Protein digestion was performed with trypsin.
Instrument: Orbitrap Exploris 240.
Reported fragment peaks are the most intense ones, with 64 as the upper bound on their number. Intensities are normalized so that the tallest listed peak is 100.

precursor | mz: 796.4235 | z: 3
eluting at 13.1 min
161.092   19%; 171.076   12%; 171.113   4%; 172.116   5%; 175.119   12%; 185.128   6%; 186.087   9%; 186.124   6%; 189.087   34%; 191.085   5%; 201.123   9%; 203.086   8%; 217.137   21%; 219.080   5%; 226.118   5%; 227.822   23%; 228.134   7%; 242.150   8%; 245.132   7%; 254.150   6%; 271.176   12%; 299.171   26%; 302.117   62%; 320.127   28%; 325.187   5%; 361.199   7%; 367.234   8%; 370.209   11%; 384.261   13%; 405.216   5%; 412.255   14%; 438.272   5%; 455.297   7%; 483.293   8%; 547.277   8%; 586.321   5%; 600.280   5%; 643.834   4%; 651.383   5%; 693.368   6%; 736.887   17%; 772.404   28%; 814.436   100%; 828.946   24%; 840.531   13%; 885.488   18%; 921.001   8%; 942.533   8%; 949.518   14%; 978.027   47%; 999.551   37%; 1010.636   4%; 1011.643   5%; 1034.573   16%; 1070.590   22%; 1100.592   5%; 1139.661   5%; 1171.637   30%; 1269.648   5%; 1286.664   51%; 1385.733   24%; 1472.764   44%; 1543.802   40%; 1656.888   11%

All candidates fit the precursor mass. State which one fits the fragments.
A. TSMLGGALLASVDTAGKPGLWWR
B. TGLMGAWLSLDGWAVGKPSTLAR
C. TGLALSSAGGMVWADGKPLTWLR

A, TSMLGGALLASVDTAGKPGLWWR. Match counts for b and y ions: 26 for A, 1 for B and 1 for C.

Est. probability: 99%
Fragment annotation: 814.436 y6 | 302.117 b3-H2O | 1286.664 y11 | 978.027 y19^2 | 1472.764 y13 | 1543.802 y14 | 999.551 y8 | 189.087 b2 | 1171.637 y10 | 320.127 b3 | 772.404 y14^2 | 299.171 int(LGGA) | 828.946 y15^2 | 1385.733 y12 | 1070.590 y9 | 217.137 int(ML-CO) | 161.092 a2 | 885.488 y16^2 | 736.887 y13^2 | 1034.573 y20^2 | 949.518 y18^2 | 171.076 b2-H2O | 175.119 y1 | 1656.888 y15 | 186.087 int(GGA) | 547.277 y3 | 242.150 int(GAL) | 942.533 y7 | 921.001 b20^2 | 228.134 int(LGG) | 361.199 y2 | 245.132 int(ML) | 185.128 int(AL) | 186.124 int(GK) | 693.368 y12^2 | 586.321 y10^2 | 219.080 int(SM) | 1269.648 y11-NH3 | 600.280 b7-H2O | 191.085 int(SM-CO) | 643.834 y11^2 | 171.113 int(LG)